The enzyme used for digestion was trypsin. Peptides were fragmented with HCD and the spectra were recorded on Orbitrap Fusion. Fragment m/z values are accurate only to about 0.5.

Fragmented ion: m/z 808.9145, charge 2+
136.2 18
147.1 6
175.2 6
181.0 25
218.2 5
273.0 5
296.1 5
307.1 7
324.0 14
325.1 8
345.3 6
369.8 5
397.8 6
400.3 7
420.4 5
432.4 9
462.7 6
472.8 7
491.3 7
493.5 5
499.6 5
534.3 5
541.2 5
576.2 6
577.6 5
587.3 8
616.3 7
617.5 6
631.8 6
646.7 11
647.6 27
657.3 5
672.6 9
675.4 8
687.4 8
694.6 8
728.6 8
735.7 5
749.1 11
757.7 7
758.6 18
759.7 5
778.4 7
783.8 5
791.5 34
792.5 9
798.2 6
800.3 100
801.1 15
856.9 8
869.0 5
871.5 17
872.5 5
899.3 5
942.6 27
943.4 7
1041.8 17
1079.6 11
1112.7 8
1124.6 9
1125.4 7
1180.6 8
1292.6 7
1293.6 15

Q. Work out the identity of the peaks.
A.
175.2,y1
400.3,b5-H2O
432.4,y4
576.2,b7
616.3,y6
647.6,a8
657.3,b8-H2O
675.4,b8
687.4,y7
758.6,y8
759.7,y8 isotope
800.3,precursor-H2O++
871.5,y9
872.5,y9 isotope
942.6,y10
943.4,y10 isotope
1041.8,y11
1112.7,y12

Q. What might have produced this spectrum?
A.
  GGSDTSAVAIAAAIGAER (confident)